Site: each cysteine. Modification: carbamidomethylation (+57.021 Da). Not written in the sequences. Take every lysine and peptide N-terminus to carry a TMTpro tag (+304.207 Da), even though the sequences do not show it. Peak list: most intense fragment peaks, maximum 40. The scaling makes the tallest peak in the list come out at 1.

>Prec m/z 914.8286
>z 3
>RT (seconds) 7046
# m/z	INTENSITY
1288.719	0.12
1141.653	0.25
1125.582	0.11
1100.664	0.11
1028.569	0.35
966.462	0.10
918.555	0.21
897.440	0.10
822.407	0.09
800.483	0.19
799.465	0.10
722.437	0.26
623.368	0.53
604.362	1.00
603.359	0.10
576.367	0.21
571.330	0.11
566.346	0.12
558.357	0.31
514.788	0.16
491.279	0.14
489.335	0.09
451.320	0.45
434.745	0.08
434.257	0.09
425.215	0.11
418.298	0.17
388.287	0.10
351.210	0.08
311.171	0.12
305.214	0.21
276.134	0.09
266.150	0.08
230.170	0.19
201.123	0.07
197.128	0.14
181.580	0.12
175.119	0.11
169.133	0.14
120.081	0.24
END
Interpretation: EGLPVNNIFQQIS[+79.9663]PVVGDK
Certainty: confident, 99%
Modified residues: phosphorylation on S13
Formula: C108[13C]14H199N26[15N]4O38P
Share of listed intensity explained: 69%
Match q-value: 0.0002
Source protein: Mediator of RNA polymerase II transcription subunit 16 (Med16, Q6PGF3)
Protein positions: 302-320
Observed mass: 2741.464 Da
Residues the ladder does not order: P4-V5, Q10-S13, P14-V15
Ion assignments: 604.362 -> b3, 623.368 -> y3, 451.320 -> y1, 1028.569 -> b7, 722.437 -> y4, 1141.653 -> b8, 120.081 -> imm(F), 918.555 -> y6, 576.367 -> a3, 305.214 -> tag ion, 800.483 -> b5, 491.279 -> b2, 197.128 -> int. PV, 169.133 -> int. PV-CO, 1288.719 -> b9, 566.346 -> y2, 311.171 -> int. PVN, 425.215 -> int. PVNN, 1100.664 -> y8-H3PO4, 276.134 -> int. FQ, 434.257 -> b1

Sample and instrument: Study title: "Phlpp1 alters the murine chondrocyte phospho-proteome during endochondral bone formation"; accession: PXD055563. Biological source: Mus musculus. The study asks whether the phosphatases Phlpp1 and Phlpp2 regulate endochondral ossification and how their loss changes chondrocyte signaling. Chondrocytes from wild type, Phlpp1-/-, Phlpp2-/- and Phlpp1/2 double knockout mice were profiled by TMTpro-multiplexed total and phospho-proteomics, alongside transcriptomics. Conditions of this sample: material: chondrocytes; extract: phosphopeptide enriched (Fe-NTA); fraction: 04. Digested with trypsin. Recorded on Orbitrap Fusion Lumos.